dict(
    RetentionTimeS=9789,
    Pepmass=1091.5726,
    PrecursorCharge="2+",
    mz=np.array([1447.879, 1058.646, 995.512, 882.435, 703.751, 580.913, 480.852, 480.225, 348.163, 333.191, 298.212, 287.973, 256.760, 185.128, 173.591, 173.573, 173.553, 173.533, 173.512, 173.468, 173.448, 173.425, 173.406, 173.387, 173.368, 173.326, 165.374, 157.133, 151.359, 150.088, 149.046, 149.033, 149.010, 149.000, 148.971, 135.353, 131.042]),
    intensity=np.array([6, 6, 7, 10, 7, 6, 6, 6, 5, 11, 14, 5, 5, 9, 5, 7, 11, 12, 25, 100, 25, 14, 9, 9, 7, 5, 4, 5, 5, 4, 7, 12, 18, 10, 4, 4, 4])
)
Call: ALLINALDESFLGTLYDGTR
ID confidence: fairly high, 90%
Other possibilities: none close
Mods: none | Precursor mass error: -0.5 ppm | Bond coverage: 5 of 19 | Protein: Coiled-coil domain-containing protein 82 (CCDC82, Q8N4S0) | Residues whose order the peaks leave open: A1-L2, I4-F11, G13-D17, G18-R20
Fragment ions:
157.133 a2
185.128 b2
298.212 b3
333.191 y3
882.435 y8
995.512 y9

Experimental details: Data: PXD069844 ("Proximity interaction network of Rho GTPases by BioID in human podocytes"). The sample under study is from Homo sapiens. Experimental condition: material: immortalized podocytes, streptavidin pulldown. enzyme=trypsin. Tandem mass spectra were obtained on Orbitrap Fusion.